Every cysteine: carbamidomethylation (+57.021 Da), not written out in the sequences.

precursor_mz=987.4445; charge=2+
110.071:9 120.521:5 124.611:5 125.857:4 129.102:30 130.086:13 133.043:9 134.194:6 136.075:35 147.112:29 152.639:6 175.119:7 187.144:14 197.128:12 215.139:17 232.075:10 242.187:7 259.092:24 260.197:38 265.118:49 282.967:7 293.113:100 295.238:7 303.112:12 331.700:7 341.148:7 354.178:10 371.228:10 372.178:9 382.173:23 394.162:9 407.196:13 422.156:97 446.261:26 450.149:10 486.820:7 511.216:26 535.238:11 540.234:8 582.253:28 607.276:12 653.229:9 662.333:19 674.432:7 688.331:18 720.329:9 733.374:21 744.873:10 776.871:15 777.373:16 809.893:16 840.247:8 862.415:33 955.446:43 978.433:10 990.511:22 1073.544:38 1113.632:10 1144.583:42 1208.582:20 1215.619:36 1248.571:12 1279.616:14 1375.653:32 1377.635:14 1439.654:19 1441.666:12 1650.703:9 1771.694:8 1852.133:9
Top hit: YEEICAAM(+15.99)KEASEGELK 99%
Modifications: oxidation on M8
Formula: C82H132N20O32S2
Precursor mass error: -0.7 ppm
Intensity explained: 73%
Bonds covered: 12 of 16
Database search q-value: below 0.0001
Protein: Glyceraldehyde-3-phosphate dehydrogenase (gap, A0A0S3UIF6)
Position in protein: 258-274
Organism: Prevotella intermedia
Order taken from the database: Y1-E2, A7-M8, S12-E13, G14-E15
Fragment assignments: 129.102 y1-H2O+; 130.086 y1-NH3+; 133.043 immonium C(cam); 136.075 immonium Y; 147.112 y1+; 232.075 int. CA; 242.187 y2-H2O+; 259.092 int. EE; 260.197 y2+; 265.118 a2+; 293.113 b2+; 303.112 int. CAA; 371.228 y3-H2O+; 372.178 int. EEI; 394.162 a3+; 422.156 b3+; 446.261 y4+; 450.149 int. CAAM(+15.99); 535.238 b4+; 662.333 y6+; 688.331 y13-CH4SO++; 720.329 y13++; 733.374 y7+; 744.873 y14-CH4SO++; 776.871 y14++; 777.373 y14++ 13C; 862.415 y8+; 955.446 precursor-CH4SO++; 978.433 precursor-H2O++; 990.511 y9+; 1073.544 y10-CH4SO+; 1144.583 y11-CH4SO+; 1208.582 y11+; 1215.619 y12-CH4SO+; 1279.616 y12+; 1375.653 y13-CH4SO+; 1439.654 y13+; 1650.703 b15-CH4SO+

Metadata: Organism(s): Prevotella intermedia ATCC 25611 = DSM 20706. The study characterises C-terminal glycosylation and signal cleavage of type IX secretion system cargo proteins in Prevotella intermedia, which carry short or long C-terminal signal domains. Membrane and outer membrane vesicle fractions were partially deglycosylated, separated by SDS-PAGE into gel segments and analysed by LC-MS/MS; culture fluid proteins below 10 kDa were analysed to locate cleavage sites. Recorded for this sample: strain: ATCC 25611; medium: brain-heart infusion and tryptic soy broth with hemin, vitamin K and cysteine; time: 24 h growth. Proteins were cut into peptides with trypsin. What were the spectra measured on? Orbitrap Fusion Lumos.